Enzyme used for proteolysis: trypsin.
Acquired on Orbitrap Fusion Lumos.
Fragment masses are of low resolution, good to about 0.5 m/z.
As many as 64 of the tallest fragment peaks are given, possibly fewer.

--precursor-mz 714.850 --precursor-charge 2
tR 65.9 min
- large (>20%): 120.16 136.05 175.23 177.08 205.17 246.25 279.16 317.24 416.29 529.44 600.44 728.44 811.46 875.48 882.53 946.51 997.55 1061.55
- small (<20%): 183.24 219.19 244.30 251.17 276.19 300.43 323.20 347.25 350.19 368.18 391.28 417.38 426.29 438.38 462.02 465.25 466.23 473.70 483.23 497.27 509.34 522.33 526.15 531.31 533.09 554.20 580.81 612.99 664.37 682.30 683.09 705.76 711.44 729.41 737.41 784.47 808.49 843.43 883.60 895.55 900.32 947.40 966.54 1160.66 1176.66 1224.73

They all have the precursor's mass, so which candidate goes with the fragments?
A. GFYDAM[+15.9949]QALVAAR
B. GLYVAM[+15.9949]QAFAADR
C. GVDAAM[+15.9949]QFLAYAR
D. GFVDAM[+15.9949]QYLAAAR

A.

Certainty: 99%
Fragment annotation:
- imm. F, 120.16
- imm. Y, 136.05
- y1, 175.23
- a2, 177.08
- b2, 205.17
- y2, 246.25
- y3, 317.24
- b3-H2O, 350.19
- b3, 368.18
- y4, 416.29
- y4 iso1, 417.38
- y8++, 438.38
- b4-H2O, 465.25
- y9++, 473.70
- b4, 483.23
- y5, 529.44
- y10++, 531.31
- b5, 554.20
- y6, 600.44
- y11++, 612.99
- y7-NH3, 711.44
- y7, 728.44
- y7 iso1, 729.41
- y8, 875.48
- b8, 900.32
- y9, 946.51
- y9 iso1, 947.40
- y10, 1061.55
- y11, 1224.73